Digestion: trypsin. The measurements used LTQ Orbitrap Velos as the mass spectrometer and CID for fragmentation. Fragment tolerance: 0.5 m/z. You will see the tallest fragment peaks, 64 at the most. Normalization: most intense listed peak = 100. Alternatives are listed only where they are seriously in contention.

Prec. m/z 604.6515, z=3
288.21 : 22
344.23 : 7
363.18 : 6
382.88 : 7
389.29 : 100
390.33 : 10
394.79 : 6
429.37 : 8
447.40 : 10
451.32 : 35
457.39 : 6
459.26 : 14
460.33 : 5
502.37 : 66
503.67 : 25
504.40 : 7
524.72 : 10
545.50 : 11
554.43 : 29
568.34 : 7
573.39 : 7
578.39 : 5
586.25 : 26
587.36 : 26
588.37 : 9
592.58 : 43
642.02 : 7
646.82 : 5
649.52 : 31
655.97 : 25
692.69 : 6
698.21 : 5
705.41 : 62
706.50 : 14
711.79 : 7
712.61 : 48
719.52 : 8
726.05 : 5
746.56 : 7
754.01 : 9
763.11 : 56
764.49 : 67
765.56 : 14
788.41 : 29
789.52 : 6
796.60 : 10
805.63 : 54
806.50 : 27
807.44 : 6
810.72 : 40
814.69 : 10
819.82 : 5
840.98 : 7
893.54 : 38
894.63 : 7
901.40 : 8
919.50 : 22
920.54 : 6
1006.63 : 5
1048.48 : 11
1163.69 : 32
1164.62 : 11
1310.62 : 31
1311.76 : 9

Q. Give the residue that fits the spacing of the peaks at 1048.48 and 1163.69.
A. Between the peaks lies a gap of 115.21, matching aspartate (D), for which the residue mass is 115.03.

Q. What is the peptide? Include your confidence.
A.
#1 LAEDYLTLEDFLTIR, almost certain

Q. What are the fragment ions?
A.
m/z 288.21: y2 +IR
m/z 389.29: y3 +T
m/z 502.37: y4 +L
m/z 649.52: y5 +F
m/z 764.49: y6 +D
m/z 382.88: y6++
m/z 893.54: y7 +E
m/z 447.40: y7++
m/z 1006.63: y8 +L
m/z 503.67: y8++
m/z 554.43: y9++ +T
m/z 692.69: y11++ +YL
m/z 814.69: y13++ +ED
m/z 429.37: b4
m/z 705.41: b6 +YL
m/z 919.50: b8 +TL
m/z 1048.48: b9 +E
m/z 524.72: b9++
m/z 1163.69: b10 +D
m/z 1310.62: b11 +F
m/z 655.97: b11++
m/z 712.61: b12++ +L
m/z 763.11: b13++ +T
m/z 746.56: y6-H2O
m/z 545.50: y9-H2O++
m/z 805.63: y13-H2O++
m/z 840.98: y14-H2O++
m/z 788.41: b7-H2O
m/z 394.79: b7-H2O++
m/z 451.32: b8-H2O++
m/z 573.39: b10-H2O++
m/z 646.82: b11-H2O++
m/z 754.01: b13-H2O++
m/z 810.72: b14-H2O++
m/z 390.33: y3 iso1
m/z 706.50: b6 iso1
m/z 765.56: y6 iso1
m/z 789.52: b7-H2O iso1
m/z 894.63: y7 iso1
m/z 920.54: b8 iso1
m/z 1164.62: b10 iso1
m/z 1311.76: b11 iso1

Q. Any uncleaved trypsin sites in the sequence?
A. Missed sites: 0.